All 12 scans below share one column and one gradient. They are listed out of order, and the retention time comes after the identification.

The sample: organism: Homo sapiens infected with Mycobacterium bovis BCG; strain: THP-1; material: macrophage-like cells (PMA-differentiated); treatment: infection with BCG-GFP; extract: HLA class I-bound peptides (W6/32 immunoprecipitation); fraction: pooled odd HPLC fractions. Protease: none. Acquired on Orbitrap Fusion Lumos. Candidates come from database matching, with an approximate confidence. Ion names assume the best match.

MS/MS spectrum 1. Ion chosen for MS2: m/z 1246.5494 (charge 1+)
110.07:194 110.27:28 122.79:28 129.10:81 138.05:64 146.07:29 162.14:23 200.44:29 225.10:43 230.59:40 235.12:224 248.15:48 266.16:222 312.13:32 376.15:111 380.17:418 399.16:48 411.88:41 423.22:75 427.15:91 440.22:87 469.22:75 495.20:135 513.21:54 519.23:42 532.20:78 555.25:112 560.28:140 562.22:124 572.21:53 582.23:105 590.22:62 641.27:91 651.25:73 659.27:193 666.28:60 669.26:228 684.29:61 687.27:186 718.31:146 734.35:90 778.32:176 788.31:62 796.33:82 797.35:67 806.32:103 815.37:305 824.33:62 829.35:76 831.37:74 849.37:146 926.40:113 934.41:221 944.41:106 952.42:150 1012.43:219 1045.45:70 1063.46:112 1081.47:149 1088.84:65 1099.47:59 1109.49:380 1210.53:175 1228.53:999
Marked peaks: 423.22: y3 +KEF, 560.28: y4 +H, 734.35: y6 +SS, 849.37: y7 +D, 1012.43: y8 +Y, 1109.49: y9 +P, 235.12: b2 +HP, 513.21: b4 +YD, 687.27: b6 +SS, 824.33: b7 +H, 952.42: b8 +K, 1081.47: b9 +E, 831.37: y7-18, 582.23: b5-18, 669.26: b6-18, 806.32: b7-18, 934.41: b8-18, 1063.46: b9-18, 659.27: a6, 796.33: a7, 1228.53: precursor-18, 225.10: SH internal, 266.16: HK internal, 312.13: SSH internal, 376.15: PYD internal, 427.15: DSSH internal, 440.22: SSHK internal, 110.07: immonium H
ID: HPYDSSHKEF
Probability correct: 99%
RT (min): 26.6

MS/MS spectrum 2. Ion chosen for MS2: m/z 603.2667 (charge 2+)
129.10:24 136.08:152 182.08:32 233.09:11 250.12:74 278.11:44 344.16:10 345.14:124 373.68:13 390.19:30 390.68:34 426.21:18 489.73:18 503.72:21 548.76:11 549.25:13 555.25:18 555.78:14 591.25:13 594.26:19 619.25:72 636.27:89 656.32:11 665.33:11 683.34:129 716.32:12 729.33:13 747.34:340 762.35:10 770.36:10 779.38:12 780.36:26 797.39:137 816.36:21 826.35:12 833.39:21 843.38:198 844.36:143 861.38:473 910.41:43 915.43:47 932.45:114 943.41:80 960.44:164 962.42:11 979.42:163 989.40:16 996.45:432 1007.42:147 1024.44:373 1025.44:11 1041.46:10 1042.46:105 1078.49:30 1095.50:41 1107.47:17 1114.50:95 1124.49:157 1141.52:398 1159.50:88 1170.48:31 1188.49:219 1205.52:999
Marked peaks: 182.08: y1 +Y, 345.14: y2 +Y, 716.32: y5 +EKN, 619.25: b5, 747.34: b6 +K, 861.38: b7 +N, 1024.44: b8 +Y, 1041.46: y8-17, 426.21: b4-64, 555.25: b5-64, 683.34: b6-64, 729.33: b6-18, 797.39: b7-64, 843.38: b7-18, 844.36: b7-17, 960.44: b8-64, 1007.42: b8-17, 503.72: b8-18^2, 591.25: a5, 833.39: a7, 996.45: a8, 594.26: precursor-18^2, 1205.52: precursor, 136.08: immonium Y
ID: M[Oxidation]ARDEKNYY
Probability correct: 99%
RT (min): 26.5

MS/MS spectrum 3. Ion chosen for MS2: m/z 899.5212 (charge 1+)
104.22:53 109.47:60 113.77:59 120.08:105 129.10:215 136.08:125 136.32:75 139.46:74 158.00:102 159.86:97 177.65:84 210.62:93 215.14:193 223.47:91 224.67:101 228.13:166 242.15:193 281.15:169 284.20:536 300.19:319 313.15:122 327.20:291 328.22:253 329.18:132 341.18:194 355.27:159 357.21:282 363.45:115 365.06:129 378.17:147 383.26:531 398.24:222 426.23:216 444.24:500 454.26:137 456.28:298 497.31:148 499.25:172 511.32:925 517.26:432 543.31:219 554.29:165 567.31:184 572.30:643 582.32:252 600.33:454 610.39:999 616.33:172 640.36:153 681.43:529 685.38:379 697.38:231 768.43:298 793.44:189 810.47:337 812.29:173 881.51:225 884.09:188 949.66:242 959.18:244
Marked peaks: 300.19: y3 +PAL, 357.21: y4 +G, 444.24: y5 +S, 572.30: y6 +Q, 685.38: y7 +I, 215.14: b2 +TL, 328.22: b3 +I, 456.28: b4 +Q, 543.31: b5 +S, 600.33: b6 +G, 697.38: b7 +P, 768.43: b8 +A, 426.23: y5-18, 554.29: y6-18, 582.32: b6-18, 881.51: precursor-18, 313.15: SGPA internal, 329.18: IQS internal
ID: TLIQSGPAL
Probability correct: 99%
RT (min): 66.0

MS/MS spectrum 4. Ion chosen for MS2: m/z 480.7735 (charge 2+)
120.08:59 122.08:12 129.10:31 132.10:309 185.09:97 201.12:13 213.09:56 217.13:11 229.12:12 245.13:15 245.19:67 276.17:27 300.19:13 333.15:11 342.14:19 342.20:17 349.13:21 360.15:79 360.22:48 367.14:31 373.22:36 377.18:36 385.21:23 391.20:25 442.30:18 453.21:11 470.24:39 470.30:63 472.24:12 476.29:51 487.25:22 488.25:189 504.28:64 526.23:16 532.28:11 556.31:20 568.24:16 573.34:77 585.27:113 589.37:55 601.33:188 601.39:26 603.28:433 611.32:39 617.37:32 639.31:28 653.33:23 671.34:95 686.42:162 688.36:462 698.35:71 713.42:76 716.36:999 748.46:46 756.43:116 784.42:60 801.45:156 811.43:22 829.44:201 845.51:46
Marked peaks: 132.10: y1 +L, 245.19: y2 +I, 601.39: y5 +KDI, 748.46: y6 +F, 845.51: y7 +P, 213.09: b2 +DP, 360.15: b3 +F, 488.25: b4 +K, 603.28: b5 +D, 716.36: b6 +I, 829.44: b7 +I, 342.14: b3-18, 470.24: b4-18, 585.27: b5-18, 698.35: b6-18, 811.43: b7-18, 185.09: a2, 688.36: a6, 801.45: a7, 201.12: DI-28 internal, 217.13: PF-28 internal, 229.12: DI internal, 245.13: PF internal, 276.17: FK internal, 342.20: DII internal, 373.22: PFK internal, 391.20: FKD internal, 470.30: KDII internal, 504.28: FKDI internal, 601.33: PFKDI internal, 120.08: immonium F
ID: DPFKDIIL
Probability correct: 99%
RT (min): 81.1

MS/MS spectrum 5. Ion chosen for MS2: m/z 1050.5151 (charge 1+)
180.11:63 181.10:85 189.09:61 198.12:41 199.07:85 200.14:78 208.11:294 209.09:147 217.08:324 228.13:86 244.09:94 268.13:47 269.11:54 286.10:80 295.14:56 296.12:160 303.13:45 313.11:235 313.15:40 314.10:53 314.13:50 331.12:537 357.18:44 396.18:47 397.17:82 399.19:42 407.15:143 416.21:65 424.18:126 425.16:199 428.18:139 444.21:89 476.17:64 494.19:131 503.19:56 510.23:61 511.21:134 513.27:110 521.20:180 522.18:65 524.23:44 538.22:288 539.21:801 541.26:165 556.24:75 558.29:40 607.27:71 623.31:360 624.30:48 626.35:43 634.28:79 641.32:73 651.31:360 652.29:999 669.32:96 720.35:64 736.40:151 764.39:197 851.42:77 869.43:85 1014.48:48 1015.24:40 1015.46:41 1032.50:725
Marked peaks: 269.11: y2 +SY, 313.15: b3 +QPS, 556.24: b5 +EN, 669.32: b6 +L, 869.43: b8 +IS, 720.35: y6-18, 424.18: b4-18, 425.16: b4-17, 538.22: b5-18, 539.21: b5-17, 651.31: b6-18, 652.29: b6-17, 764.39: b7-18, 851.42: b8-18, 198.12: a2, 641.32: a6, 1032.50: precursor-18, 189.09: SE-28 internal, 199.07: SE-18 internal, 200.14: NL-28 internal, 217.08: SE internal, 228.13: NL internal, 244.09: EN internal, 296.12: PSE-18 internal, 313.11: SEN-18 internal, 314.13: PSE internal, 331.12: SEN internal, 357.18: ENL internal, 428.18: PSEN internal, 444.21: SENL internal, 541.26: PSENL internal
ID: QPSENLISY
Probability correct: 99%
RT (min): 64.5

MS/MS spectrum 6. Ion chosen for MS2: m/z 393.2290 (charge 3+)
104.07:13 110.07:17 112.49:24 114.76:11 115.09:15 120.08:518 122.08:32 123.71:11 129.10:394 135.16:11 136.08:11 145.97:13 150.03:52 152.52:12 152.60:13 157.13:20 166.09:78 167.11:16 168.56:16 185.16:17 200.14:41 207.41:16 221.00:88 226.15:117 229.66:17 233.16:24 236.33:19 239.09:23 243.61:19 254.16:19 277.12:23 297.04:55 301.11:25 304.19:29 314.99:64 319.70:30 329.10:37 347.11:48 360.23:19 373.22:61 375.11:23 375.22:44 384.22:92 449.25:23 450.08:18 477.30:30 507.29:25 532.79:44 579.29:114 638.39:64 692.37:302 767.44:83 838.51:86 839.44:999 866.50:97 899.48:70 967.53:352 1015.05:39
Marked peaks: 166.09: y1 +F, 579.29: y4 +ERQ, 692.37: y5 +L, 839.44: y6 +F, 967.53: y7 +K, 532.79: y8^2 +P, 277.12: y2-17, 226.15: PK internal, 373.22: PKF internal, 120.08: immonium F
ID: LPKFLERQF
Probability correct: 99%
RT (min): 59.0

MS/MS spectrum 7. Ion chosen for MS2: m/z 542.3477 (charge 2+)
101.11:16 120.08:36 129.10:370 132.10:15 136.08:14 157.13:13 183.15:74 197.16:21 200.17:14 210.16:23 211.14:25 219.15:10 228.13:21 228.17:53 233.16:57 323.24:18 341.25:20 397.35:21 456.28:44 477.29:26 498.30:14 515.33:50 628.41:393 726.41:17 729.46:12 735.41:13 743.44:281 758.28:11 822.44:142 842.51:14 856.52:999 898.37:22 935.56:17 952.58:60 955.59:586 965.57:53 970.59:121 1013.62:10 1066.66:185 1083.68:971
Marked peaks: 132.10: y1 +L, 515.33: y4 +RIN, 628.41: y5 +L, 743.44: y6 +D, 856.52: y7 +L, 955.59: y8 +V, 228.17: b2 +KV, 341.25: b3 +L, 456.28: b4 +D, 228.13: y2-18, 498.30: y4-17, 726.41: y6-17, 210.16: b2-18, 211.14: b2-17, 323.24: b3-18, 935.56: b8-17, 101.11: a1, 200.17: a2, 1083.68: precursor
ID: KVLDLRINL
Probability correct: 99%
RT (min): 62.7

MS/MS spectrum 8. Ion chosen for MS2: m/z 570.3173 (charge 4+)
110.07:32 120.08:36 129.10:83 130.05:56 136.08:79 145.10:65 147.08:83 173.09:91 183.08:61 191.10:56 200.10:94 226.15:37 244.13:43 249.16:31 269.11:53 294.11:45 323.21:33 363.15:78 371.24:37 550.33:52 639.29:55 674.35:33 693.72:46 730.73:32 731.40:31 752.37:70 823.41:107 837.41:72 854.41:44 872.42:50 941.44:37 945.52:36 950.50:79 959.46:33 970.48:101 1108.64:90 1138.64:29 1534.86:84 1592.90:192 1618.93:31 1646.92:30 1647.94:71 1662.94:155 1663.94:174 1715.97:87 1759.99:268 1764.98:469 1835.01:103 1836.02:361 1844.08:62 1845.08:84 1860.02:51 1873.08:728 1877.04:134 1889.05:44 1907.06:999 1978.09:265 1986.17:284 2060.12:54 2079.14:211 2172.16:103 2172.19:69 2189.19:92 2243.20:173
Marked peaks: 639.29: y4, 752.37: y5 +I, 823.41: y6 +A, 970.48: y7 +F, 1592.90: y12, 1663.94: y13 +A, 1764.98: y14 +T, 1836.02: y15 +A, 1907.06: y16 +A, 1978.09: y17 +A, 2079.14: y18 +T, 693.72: y18^3, 200.10: b2 +AQ, 1646.92: y13-17, 1889.05: y16-18, 945.52: y16-17^2, 2189.19: y19-18, 183.08: b2-17, 145.10: TA-28 internal, 173.09: TA internal, 244.13: TAA internal, 120.08: immonium F, 136.08: immonium Y
ID: AQTAAATAPRIKKFAIYRWD
Probability correct: 99%
RT (min): 50.9

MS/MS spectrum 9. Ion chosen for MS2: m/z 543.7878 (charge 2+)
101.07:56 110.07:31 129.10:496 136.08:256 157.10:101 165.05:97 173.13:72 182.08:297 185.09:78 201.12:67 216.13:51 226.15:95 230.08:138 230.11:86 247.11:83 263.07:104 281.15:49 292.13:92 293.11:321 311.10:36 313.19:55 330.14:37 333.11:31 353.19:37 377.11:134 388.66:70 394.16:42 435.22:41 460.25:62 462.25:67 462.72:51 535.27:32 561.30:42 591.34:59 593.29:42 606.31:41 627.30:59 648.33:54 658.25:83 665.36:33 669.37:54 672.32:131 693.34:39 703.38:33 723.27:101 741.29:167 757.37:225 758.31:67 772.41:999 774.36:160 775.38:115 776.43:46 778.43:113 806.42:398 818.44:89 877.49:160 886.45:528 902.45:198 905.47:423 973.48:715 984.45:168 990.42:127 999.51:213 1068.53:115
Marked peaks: 182.08: y1 +Y, 281.15: y2 +V, 772.41: y6, 886.45: y7 +N, 973.48: y8 +S, 201.12: b2 +IS, 669.37: b6, 806.42: b7 +H, 435.22: y7-17^2, 173.13: a2, 778.43: a7, 535.27: precursor-17^2, 591.34: PTRHV internal, 110.07: immonium H, 136.08: immonium Y
ID: ISNPTRHVY
Probability correct: 99%
RT (min): 29.9

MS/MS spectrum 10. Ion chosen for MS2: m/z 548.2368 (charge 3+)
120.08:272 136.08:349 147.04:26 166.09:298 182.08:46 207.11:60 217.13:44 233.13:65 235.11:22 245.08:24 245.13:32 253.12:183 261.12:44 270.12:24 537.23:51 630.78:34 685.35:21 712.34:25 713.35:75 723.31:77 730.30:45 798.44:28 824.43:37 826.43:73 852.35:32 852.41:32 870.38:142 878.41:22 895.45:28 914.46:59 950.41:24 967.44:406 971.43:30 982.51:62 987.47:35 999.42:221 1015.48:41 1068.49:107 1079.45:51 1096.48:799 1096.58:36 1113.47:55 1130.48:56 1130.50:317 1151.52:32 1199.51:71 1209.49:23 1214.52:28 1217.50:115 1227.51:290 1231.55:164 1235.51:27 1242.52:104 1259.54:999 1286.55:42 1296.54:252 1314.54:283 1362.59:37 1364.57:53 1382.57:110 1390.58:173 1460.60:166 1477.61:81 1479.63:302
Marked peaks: 166.09: y1 +F, 253.12: y2 +S, 1235.51: y10, 1382.57: y11 +F, 1479.63: y12 +P, 261.12: b2 +YP, 537.23: b4 +FE, 878.41: b7 +ARN, 1015.48: b8 +H, 1130.50: b9 +D, 1259.54: b10 +E, 1390.58: b11 +M, 1477.61: b12 +S, 235.11: y2-18, 1217.50: y10-18, 1364.57: y11-18, 1113.47: b9-17, 1242.52: b10-17, 730.30: b12-18^2, 233.13: a2, 987.47: a8, 1231.55: a10, 1362.59: a11, 217.13: PF-28 internal, 245.08: DE internal, 245.13: PF internal, 120.08: immonium F, 136.08: immonium Y
ID: YPFEARNHDEMSF
Probability correct: 99%
RT (min): 56.2

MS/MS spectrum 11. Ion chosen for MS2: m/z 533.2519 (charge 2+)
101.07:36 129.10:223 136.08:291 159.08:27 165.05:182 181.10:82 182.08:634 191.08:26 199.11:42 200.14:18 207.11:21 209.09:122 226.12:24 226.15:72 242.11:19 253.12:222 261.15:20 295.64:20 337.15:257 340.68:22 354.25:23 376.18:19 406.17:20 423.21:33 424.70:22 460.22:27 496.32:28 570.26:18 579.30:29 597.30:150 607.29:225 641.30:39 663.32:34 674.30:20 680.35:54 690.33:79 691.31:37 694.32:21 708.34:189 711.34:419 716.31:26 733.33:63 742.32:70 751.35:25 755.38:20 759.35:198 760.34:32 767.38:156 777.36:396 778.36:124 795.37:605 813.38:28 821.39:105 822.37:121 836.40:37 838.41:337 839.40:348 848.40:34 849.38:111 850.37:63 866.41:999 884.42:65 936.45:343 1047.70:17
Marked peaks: 182.08: y1 +Y, 253.12: y2 +A, 597.30: y5 +RTS, 711.34: y6 +N, 839.40: y7 +Q, 936.45: y8 +P, 813.38: b7, 884.42: b8 +A, 694.32: y6-17, 821.39: y7-18, 822.37: y7-17, 460.22: y8-17^2, 209.09: b2-18, 337.15: b3-18, 607.29: b5-18, 708.34: b6-18, 795.37: b7-18, 866.41: b8-18, 199.11: a2, 159.08: SA internal, 226.12: PQ internal, 101.07: immonium Q, 136.08: immonium Y
ID: EPQNRTSAY
Probability correct: 99%
RT (min): 26.1

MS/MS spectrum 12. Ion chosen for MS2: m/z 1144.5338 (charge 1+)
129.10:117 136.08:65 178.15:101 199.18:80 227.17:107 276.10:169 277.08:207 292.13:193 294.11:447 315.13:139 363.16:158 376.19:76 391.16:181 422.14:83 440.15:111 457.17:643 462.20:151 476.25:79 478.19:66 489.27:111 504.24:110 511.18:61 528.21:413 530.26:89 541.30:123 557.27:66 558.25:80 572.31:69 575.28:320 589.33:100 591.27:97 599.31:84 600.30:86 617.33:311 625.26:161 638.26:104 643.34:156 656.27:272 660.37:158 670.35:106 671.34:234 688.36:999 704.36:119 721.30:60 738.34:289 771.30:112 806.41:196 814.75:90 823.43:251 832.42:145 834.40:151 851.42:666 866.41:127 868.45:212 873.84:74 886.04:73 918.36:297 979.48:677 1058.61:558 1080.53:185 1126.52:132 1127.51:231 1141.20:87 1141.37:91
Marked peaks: 294.11: y2 +QM[Oxidation], 457.17: y3 +Y, 528.21: y4 +A, 656.27: y5 +Q, 771.30: y6 +D, 918.36: y7 +F, 227.17: b2 +LL, 489.27: b4 +FD, 617.33: b5 +Q, 688.36: b6 +A, 851.42: b7 +Y, 979.48: b8 +Q, 276.10: y2-18, 511.18: y4-17, 599.31: b5-18, 600.30: b5-17, 670.35: b6-18, 671.34: b6-17, 834.40: b7-17, 199.18: a2, 589.33: a5, 660.37: a6, 823.43: a7, 1080.53: precursor-64, 1126.52: precursor-18, 1127.51: precursor-17, 292.13: YQ internal, 315.13: DQA internal, 363.16: QAY internal, 376.19: LFD internal, 391.16: FDQ internal, 462.20: FDQA internal, 478.19: DQAY internal, 504.24: LFDQ internal, 136.08: immonium Y
ID: LLFDQAYQM[Oxidation]
Probability correct: 99%
RT (min): 77.4